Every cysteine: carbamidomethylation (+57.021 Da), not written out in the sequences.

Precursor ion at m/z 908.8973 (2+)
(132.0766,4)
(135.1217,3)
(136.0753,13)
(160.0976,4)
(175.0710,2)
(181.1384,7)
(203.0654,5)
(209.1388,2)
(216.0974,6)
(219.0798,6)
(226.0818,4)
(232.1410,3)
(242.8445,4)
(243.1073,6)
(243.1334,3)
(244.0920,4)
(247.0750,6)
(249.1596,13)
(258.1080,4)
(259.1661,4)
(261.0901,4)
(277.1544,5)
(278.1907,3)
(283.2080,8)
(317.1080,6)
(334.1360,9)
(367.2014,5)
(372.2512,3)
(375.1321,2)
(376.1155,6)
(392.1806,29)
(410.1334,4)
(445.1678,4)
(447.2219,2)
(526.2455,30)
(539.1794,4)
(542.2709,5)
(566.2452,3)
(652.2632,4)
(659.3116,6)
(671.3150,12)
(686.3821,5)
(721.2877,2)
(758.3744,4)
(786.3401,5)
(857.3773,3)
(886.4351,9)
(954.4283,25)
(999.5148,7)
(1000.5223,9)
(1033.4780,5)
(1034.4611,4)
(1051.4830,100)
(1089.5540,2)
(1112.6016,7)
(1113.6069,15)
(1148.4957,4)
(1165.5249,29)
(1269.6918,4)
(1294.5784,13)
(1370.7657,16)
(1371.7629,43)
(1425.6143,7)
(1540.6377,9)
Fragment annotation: 232.1410 y2; 542.2709 y4; 671.3150 y5; 786.3401 y6; 857.3773 y7; 954.4283 y8; 1051.4830 y9; 526.2455 y9(2+); 1165.5249 y10; 1294.5784 y11; 1425.6143 y12; 1540.6377 y13; 277.1544 b2; 392.1806 b3; 652.2632 b5; 1033.4780 y9-H2O; 1034.4611 y9-NH3; 1148.4957 y10-NH3; 249.1596 a2; 216.0974 int. EN-CO; 219.0798 int. DM-CO; 226.0818 int. EN-H2O; 244.0920 int. EN; 247.0750 int. DM; 261.0901 int. ME; 375.1321 int. MEN; 376.1155 int. DME; 539.1794 int. YDME; 136.0753 Imm-Y
Candidate peptides:
* LYDMENPPADEYFGR 0.99
Mods: none; Precursor error: +1.5 ppm; Explained intensity: 62%; Cleavages seen: 11 of 14; Neutral mass: 1815.780 Da; Residues the ladder does not order: L1-Y2, Y12-F13, G14-R15

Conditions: The sample is from Homo sapiens. The sample: strain: HCA2-hTert; material: primary fibroblasts; genotype: ATG7 knockout; treatment: heavy SILAC labeling (13C6 Arg, 13C6 Lys); time: 6 days of labeling; medium: SILAC MEM with 15% dialyzed FBS; setting: confluent quiescent culture. The peptide ions were fragmented by HCD.